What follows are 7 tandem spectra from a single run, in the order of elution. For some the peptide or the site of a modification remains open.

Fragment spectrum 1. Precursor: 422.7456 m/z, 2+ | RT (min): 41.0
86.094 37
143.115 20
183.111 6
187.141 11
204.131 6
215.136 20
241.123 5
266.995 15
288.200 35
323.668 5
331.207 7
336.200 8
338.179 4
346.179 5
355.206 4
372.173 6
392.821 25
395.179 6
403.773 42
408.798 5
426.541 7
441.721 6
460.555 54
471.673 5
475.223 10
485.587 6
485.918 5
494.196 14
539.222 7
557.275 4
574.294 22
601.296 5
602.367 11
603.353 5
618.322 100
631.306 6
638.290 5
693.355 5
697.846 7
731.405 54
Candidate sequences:
1. ILNTDIR [45%]
2. none of these [55%]
Ion assignments:
288.20  y2
618.32  y5
731.41  y6
601.30  y5-NH3
86.09  imm L/I

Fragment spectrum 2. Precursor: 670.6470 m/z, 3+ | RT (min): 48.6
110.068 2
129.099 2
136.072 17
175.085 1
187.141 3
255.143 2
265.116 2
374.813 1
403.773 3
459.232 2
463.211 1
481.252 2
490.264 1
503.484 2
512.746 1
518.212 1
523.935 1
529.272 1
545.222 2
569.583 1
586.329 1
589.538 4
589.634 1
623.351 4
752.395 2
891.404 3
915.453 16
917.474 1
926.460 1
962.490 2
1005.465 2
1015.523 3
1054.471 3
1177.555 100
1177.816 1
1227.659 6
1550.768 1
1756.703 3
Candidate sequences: none found

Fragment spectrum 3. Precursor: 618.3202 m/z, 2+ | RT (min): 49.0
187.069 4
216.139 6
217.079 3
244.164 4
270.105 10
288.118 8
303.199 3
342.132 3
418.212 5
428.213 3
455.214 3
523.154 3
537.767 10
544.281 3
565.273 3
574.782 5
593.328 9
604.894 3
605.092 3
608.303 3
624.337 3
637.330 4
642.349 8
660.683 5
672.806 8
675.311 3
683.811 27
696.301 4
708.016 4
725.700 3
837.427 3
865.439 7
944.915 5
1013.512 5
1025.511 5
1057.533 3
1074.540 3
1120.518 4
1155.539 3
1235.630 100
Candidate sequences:
1. GYAKETEGRPK [40%]
2. none of these [60%]
Ion assignments:
244.16  y2
1235.63  p

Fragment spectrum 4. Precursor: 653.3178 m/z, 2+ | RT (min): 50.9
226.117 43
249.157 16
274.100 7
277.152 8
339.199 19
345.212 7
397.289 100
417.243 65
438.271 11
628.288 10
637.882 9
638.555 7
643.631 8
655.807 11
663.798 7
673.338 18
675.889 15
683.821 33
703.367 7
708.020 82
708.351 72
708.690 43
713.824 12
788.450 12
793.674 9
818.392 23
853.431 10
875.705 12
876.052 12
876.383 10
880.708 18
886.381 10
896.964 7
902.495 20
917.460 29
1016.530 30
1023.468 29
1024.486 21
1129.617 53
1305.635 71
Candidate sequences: unassigned

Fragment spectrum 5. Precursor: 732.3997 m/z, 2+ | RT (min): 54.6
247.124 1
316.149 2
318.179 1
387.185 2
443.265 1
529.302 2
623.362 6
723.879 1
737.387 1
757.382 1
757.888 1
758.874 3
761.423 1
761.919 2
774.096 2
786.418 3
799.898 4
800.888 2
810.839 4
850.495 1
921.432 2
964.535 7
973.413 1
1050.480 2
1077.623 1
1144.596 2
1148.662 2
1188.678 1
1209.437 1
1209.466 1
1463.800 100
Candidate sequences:
1. ADVTARHPDLIQK [40%]
2. none of these [60%]
Ion assignments:
850.50  y7
1077.62  y9
387.19  b4
723.88  p-NH3^2
1463.80  p

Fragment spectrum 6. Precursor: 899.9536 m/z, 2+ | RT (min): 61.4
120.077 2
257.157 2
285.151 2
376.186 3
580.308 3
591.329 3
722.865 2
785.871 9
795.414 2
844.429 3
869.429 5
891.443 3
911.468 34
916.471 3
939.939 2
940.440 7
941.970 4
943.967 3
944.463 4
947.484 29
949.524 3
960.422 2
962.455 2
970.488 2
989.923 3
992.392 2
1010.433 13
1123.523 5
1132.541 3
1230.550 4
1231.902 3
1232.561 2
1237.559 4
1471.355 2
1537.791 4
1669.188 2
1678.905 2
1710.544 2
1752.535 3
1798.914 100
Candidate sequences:
1. LNAGPVVENGFYYDIK [35%]
2. none of these [65%]
Ion assignments:
1230.55  y10-NH3
891.44  p-NH3^2

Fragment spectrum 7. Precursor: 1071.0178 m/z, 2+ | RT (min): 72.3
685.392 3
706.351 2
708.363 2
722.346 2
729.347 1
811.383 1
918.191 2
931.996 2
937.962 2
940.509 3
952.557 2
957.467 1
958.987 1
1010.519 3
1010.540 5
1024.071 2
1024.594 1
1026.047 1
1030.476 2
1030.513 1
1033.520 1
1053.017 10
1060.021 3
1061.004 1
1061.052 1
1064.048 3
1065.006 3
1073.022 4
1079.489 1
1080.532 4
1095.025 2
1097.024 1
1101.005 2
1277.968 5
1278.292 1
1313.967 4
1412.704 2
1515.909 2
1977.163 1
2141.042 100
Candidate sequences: unknown

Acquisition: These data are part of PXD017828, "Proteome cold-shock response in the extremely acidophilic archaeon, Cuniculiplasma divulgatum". This sample is of Cuniculiplasma divulgatum origin. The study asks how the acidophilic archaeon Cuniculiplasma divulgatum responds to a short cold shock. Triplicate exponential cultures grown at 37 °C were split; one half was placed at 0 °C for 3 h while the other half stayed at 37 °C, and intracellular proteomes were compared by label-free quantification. Recorded for this sample: strain: S5 (JCM 30642T); material: cells; medium: modified DSMZ medium 88. The protease here was trypsin.